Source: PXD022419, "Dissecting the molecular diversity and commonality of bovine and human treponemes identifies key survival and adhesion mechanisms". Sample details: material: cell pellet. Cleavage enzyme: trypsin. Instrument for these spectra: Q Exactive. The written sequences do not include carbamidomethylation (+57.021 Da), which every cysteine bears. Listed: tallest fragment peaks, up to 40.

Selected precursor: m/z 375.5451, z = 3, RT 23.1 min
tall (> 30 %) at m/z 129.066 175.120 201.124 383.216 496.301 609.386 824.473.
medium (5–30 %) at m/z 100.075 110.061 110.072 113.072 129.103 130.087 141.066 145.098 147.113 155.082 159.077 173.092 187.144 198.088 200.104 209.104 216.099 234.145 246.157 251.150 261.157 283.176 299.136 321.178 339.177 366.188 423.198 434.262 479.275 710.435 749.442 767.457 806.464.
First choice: AGATGGTILHAR - 99%
Modifications: none
Formula: C47H81N17O15
Calculated mass: 1123.6098 Da
Share of listed intensity explained: 76%
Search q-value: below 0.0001
Neutral mass: 1123.613 Da
Residues the ladder does not order: A1-G2
Peak assignments:
496.301,y4
383.216,y3
824.473,y8
129.066,b2
175.120,y1
609.386,y5
246.157,y2
767.457,y7
110.072,imm. H
366.188,y3-NH3
216.099,internal-TGG
159.077,internal-TG
710.435,y6
155.082,internal-AT-H2O
251.150,internal-LH
749.442,y7-H2O
145.098,internal-AT-CO
806.464,y8-H2O
209.104,internal-HA
198.088,internal-TGG-H2O
200.104,b3
173.092,internal-AT
479.275,y4-NH3
141.066,internal-TG-H2O